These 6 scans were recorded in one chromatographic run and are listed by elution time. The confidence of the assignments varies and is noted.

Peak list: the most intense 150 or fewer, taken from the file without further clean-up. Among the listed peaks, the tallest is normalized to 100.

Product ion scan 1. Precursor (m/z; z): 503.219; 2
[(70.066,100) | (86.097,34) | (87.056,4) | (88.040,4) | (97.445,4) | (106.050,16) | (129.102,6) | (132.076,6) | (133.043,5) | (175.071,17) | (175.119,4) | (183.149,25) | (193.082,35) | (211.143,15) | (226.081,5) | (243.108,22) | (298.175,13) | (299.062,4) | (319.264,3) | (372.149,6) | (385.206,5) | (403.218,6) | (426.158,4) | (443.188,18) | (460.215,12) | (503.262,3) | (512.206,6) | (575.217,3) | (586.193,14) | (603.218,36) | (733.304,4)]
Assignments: 70.066 is Imm-P | 603.218 is b5 | 193.082 is y2 | 86.097 is Imm-L/I | 183.149 is internal-PL-CO | 243.108 is b2 | 443.188 is b4 | 175.071 is y2-H2O | 106.050 is y1 | 211.143 is internal-PL | 586.193 is b5-NH3 | 298.175 is internal-PLS | 372.149 is b3 | 403.218 is y4 | 385.206 is y4-H2O | 133.043 is Imm-C(cam) | 226.081 is b2-NH3 | 87.056 is a1 | 426.158 is b4-NH3 | 88.040 is y1-H2O
Rank 1: NQEAC(cam)PLSS
Reliability: secure, 99%
Also possible: none in contention

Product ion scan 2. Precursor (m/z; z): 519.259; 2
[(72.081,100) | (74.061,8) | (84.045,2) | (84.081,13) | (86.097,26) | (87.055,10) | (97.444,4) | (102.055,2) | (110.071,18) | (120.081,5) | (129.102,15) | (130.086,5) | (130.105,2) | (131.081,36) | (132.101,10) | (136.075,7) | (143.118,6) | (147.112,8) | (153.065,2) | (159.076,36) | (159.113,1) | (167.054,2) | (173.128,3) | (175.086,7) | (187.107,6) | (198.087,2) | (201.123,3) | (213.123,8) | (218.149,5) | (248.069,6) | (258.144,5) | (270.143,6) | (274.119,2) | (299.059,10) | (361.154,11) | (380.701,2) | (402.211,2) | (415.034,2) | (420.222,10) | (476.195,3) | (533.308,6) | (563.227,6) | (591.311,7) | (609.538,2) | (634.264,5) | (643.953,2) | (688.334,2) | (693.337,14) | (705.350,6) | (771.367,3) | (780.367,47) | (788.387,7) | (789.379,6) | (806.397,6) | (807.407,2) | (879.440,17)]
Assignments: 72.081 is Imm-V | 780.367 is y6 | 131.081 is a2 | 159.076 is b2 | 86.097 is Imm-L/I | 879.440 is y7 | 129.102 is y1-H2O | 693.337 is y5 | 84.081 is Imm-K-NH3 | 361.154 is internal-SC(cam)L | 420.222 is y3 | 147.112 is y1 | 563.227 is internal-SC(cam)LW(ox) | 248.069 is internal-SC(cam) | 533.308 is y4 | 187.107 is internal-VS | 258.144 is b3 | 130.086 is y1-NH3 | 218.149 is y2 | 201.123 is y2-NH3 | 476.195 is internal-C(cam)LW(ox) | 402.211 is y3-H2O | 130.105 is y1-H2O iso1 | 274.119 is internal-C(cam)L | 159.113 is internal-VS-CO
Rank 1: SAVSC(cam)LW(ox)AK
Reliability: probable, 90%
Also possible: none in contention

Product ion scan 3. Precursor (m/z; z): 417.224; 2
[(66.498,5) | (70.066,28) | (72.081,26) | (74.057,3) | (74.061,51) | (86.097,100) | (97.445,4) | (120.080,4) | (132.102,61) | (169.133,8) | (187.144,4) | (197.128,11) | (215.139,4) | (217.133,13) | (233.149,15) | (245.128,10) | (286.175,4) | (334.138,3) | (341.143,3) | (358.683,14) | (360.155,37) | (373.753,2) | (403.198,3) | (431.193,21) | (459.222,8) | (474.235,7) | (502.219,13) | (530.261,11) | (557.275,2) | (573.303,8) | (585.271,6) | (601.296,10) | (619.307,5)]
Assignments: 86.097 is Imm-L/I | 132.102 is y1 | 74.061 is Imm-T | 360.155 is internal-PFD | 70.066 is Imm-P | 72.081 is Imm-V | 431.193 is internal-PFDA | 233.149 is y2 | 217.133 is internal-PF-CO | 530.261 is b5 | 197.128 is b2 | 245.128 is internal-PF | 601.296 is b6 | 459.222 is b4 | 573.303 is a6 | 169.133 is a2 | 619.307 is y6-H2O | 215.139 is y2-H2O | 120.080 is Imm-F | 286.175 is y3-H2O | 334.138 is internal-FDA
Rank 1: VPFDAATL
Reliability: secure, 99%
Also possible: none in contention

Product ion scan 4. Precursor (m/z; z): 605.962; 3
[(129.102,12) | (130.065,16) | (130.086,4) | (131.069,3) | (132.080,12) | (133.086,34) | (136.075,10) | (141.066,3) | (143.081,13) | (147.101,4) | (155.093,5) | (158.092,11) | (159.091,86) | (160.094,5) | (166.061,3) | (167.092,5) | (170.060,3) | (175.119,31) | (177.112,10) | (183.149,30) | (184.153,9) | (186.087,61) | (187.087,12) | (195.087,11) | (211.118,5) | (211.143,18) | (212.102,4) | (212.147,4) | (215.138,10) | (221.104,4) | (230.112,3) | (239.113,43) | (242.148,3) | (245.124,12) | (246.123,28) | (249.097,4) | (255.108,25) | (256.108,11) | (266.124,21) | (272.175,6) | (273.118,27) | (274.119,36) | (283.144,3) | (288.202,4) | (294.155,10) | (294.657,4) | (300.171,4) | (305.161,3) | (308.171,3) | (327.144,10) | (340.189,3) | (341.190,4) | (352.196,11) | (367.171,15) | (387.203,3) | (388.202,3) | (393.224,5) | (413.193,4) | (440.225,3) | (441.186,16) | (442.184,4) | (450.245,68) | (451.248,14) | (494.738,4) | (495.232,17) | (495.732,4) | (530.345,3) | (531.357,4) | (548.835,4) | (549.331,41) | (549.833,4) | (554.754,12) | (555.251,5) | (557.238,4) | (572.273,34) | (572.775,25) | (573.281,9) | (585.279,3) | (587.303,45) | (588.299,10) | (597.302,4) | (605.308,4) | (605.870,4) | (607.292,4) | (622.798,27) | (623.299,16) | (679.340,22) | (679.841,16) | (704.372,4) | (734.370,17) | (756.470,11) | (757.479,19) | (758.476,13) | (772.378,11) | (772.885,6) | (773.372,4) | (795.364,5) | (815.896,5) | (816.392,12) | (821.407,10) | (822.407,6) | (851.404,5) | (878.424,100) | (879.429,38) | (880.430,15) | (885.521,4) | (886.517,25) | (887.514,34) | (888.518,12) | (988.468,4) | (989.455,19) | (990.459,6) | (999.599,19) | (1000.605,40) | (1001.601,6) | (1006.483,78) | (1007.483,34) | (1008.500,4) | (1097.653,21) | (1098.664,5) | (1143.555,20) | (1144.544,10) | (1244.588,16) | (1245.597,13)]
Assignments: 878.424 is y8 | 159.091 is Imm-W | 1006.483 is y9 | 450.245 is y4 | 186.087 is b2 | 587.303 is y5 | 239.113 is internal-TH | 879.429 is y8 iso1 | 274.119 is internal-SW | 1007.483 is y9 iso1 | 175.119 is y1 | 246.123 is internal-SW-CO | 273.118 is b3 | 622.798 is y11++ | 255.108 is b3-H2O | 679.340 is y12++ | 266.124 is internal-HQ | 989.455 is y9-NH3 | 495.232 is y9-NH3++ | 734.370 is y6 | 441.186 is b4-H2O | 679.841 is y12++ iso1 | 1244.588 is y11 | 623.299 is y11++ iso1 | 880.430 is y8 iso2 | 367.171 is internal-THQ | 451.248 is y4 iso1 | 1245.597 is y11 iso1 | 245.124 is a3 | 195.087 is internal-HG | 256.108 is internal-SW-H2O | 158.092 is a2 | 772.378 is y13++ | 352.196 is internal-LTH | 294.155 is y5++ | 821.407 is y7 | 215.138 is internal-LT | 272.175 is internal-WL-CO | 990.459 is y9-NH3 iso1 | 772.885 is y13++ iso1 | 822.407 is y7 iso1 | 815.896 is y14++ | 167.092 is internal-HG-CO | 160.094 is Imm-W iso1 | 211.118 is internal-TH-CO | 393.224 is y3 | 294.657 is y5++ iso1 | 494.738 is y9-H2O++ | 300.171 is internal-WL | 495.732 is y9-NH3++ iso1 | 221.104 is internal-TH-H2O | 413.193 is internal-FHGA | 988.468 is y9-H2O | 387.203 is internal-SWL | 305.161 is y2-NH3
Rank 1: (carb)-AASWLTHQGSFHGAFR
Reliability: probable, 90%
Also possible: none in contention

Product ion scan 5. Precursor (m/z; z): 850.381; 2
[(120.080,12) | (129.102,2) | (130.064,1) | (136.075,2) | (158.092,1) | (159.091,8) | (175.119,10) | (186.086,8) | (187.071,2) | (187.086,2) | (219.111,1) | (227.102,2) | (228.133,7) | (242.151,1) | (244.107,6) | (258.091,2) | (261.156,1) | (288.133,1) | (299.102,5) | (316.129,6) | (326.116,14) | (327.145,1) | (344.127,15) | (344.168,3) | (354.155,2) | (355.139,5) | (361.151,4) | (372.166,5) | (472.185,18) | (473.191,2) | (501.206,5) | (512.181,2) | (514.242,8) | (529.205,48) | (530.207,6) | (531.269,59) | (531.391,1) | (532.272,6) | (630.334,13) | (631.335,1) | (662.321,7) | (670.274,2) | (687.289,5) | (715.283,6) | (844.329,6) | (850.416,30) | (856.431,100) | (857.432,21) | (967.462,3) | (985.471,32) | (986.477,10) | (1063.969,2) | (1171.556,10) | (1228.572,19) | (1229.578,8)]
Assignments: 856.431 is y7 | 531.269 is y4 | 529.205 is b5 | 985.471 is y8 | 857.432 is y7 iso1 | 1228.572 is y10 | 472.185 is b4 | 344.127 is b3 | 326.116 is b3-H2O | 630.334 is y5 | 1171.556 is y9 | 175.119 is y1 | 986.477 is y8 iso1 | 514.242 is y4-NH3 | 1229.578 is y10 iso1 | 186.086 is internal-QG | 159.091 is Imm-W | 228.133 is internal-VQ | 715.283 is b6 | 532.272 is y4 iso1 | 316.129 is a3 | 844.329 is b7 | 244.107 is internal-GW | 530.207 is b5 iso1 | 372.166 is internal-QGW | 687.289 is a6 | 501.206 is internal-QGWE | 967.462 is y8-H2O | 512.181 is b5-NH3 | 258.091 is internal-PC(cam) | 227.102 is internal-EP | 473.191 is b4 iso1 | 631.335 is y5 iso1 | 158.092 is y1-NH3
Rank 1: C(pyrocam)TVQGWEPEVPC(cam)VR
Reliability: favoured, 70%
Also possible: something else - outside chance, 30%

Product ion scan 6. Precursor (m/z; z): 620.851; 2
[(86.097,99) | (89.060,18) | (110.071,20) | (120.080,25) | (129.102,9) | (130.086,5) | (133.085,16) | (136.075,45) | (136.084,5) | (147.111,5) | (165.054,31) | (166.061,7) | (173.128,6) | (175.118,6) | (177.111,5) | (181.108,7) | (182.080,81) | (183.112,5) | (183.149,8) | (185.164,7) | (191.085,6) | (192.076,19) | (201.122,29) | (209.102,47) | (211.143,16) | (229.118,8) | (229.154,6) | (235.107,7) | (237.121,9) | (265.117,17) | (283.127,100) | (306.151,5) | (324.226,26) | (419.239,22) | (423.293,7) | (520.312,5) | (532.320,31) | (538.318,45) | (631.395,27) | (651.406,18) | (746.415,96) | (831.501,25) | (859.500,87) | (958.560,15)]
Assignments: 283.127 is y2 | 86.097 is Imm-L/I | 746.415 is b7 | 859.500 is b8 | 182.080 is y1 | 209.102 is b2 | 136.075 is Imm-Y | 538.318 is internal-PLLVD | 532.320 is b5 | 201.122 is internal-VT | 631.395 is b6 | 324.226 is internal-PLL | 831.501 is a8 | 419.239 is b4 | 110.071 is Imm-H | 651.406 is internal-PLLVDI | 265.117 is y2-H2O | 211.143 is internal-PL | 958.560 is b9 | 229.118 is internal-DI | 183.149 is internal-PL-CO | 423.293 is internal-PLLV | 181.108 is a2 | 173.128 is internal-VT-CO | 183.112 is internal-VT-H2O | 306.151 is b3
Rank 1: AHPLLVDIVTY
Reliability: secure, 99%
Also possible: none in contention

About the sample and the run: Enzymatic digestion was performed using trypsin. MS used: Q Exactive Plus.